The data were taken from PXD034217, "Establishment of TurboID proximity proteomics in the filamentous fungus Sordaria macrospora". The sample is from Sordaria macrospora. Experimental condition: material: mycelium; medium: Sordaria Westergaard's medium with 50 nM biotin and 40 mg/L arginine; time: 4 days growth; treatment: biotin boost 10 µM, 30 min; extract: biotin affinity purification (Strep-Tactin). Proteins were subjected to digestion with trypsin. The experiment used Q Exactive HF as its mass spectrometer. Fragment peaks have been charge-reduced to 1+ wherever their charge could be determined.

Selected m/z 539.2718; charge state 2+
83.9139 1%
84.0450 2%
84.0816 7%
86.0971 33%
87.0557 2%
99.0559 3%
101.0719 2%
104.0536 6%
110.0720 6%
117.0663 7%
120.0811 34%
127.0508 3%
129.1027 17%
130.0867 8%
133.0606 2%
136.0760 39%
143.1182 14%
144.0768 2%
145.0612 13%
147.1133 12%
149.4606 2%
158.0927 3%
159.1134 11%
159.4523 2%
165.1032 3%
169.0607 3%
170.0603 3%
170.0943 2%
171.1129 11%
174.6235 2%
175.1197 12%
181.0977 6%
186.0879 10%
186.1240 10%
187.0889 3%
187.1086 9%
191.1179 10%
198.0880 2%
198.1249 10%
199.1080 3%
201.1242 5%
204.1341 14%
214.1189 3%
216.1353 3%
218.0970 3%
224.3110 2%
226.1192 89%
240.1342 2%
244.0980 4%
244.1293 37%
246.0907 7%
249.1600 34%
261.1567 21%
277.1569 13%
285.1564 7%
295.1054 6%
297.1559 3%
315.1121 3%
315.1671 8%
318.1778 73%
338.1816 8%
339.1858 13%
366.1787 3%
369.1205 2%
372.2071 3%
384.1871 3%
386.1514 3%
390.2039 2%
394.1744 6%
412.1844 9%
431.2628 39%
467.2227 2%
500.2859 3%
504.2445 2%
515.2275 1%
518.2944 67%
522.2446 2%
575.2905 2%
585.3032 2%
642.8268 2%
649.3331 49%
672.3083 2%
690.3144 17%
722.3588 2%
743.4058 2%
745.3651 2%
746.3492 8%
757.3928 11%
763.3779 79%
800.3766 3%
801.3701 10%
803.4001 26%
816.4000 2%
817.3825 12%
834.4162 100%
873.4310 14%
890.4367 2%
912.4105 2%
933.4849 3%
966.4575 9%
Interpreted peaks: 147.1133 y1+ +K | 204.1341 y2+ +G | 261.1567 y3+ +G | 318.1778 y4+ +G | 431.2628 y5+ +L | 518.2944 y6+ +S | 649.3331 y7+ +M | 763.3779 y8+ +N | 834.4162 y9+ +A | 933.4849 y10+ +V | 145.0612 b2+ +GS | 244.1293 b3+ +V | 315.1671 b4+ +A | 817.3825 b9+ | 129.1027 y1-H2O+ | 130.0867 y1-NH3+ | 186.1240 y2-H2O+ | 187.1086 y2-NH3+ | 500.2859 y6-H2O+ | 745.3651 y8-H2O+ | 746.3492 y8-NH3+ | 816.4000 y9-H2O+ | 127.0508 b2-H2O+ | 226.1192 b3-H2O+ | 297.1559 b4-H2O+ | 412.1844 b5-NH3+ | 117.0663 a2+ | 216.1353 a3+ | 143.1182 internal-VA-CO | 158.0927 internal-AN-CO | 171.1129 internal-VA | 186.0879 internal-AN | 201.1242 internal-SL | 218.0970 internal-NM-CO | 246.0907 internal-NM | 285.1564 internal-VAN | 84.0816 immonium K-NH3 | 86.0971 immonium L/I | 87.0557 immonium N | 104.0536 immonium M | 187.0889 internal-AN 13C
Sequence: GSVANMSLGGGK, probability 99%
Modifications: none | Formula: C43H76N14O16S | Mass error: +0.6 ppm | Cleavages seen: 10 of 11 | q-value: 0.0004 | From protein: Uncharacterized protein (SMACR_01351, A0A8S8ZR45) | Residues: 288-299 | Taxon: Sordaria macrospora | Measured neutral mass: 1076.529 Da | Residues the ladder does not order: G1-S2